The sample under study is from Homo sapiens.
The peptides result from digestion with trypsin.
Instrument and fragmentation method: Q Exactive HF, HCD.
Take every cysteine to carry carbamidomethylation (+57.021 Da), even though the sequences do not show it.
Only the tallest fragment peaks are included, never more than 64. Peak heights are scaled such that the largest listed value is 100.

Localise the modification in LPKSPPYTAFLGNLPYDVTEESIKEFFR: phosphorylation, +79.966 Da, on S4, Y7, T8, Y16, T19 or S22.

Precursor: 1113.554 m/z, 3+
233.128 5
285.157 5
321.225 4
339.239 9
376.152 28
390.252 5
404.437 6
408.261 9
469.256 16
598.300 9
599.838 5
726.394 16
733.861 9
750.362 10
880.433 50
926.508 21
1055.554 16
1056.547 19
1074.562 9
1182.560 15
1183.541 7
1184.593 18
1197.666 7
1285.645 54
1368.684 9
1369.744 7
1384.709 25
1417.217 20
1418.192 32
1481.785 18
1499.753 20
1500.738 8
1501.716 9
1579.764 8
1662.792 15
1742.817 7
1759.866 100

S4, not Y7, is consistent with y23 2+ at 1368.684 and y24 2+ at 1417.217. For y23 2+ at 1368.684 and y24 2+ at 1417.217, S4 gives a match and placement on T8 gives none. Take y14 2+ at 880.433, y24 2+ at 1417.217 and y14 at 1759.866: this evidence fits S4 and not Y16. The modification is placed on S4, which gives LPKS(+79.97)PPYTAFLGNLPYDVTEESIKEFFR.

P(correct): 95%
Matched peaks: {"285.157": "int(LGN)", "321.225": "b3-H2O", "339.239": "b3", "376.152": "int(PYD)", "408.261": "b4-H3PO4", "469.256": "y3", "598.300": "y4", "726.394": "y5", "733.861": "b13 2+", "880.433": "y14 2+", "926.508": "y7", "1055.554": "y8", "1182.560": "b10", "1184.593": "y9", "1197.666": "b11-H3PO4", "1285.645": "y10", "1368.684": "y23 2+", "1384.709": "y11", "1417.217": "y24 2+", "1499.753": "y12", "1500.738": "b26-NH3 2+", "1662.792": "y13", "1742.817": "y14-NH3", "1759.866": "y14"}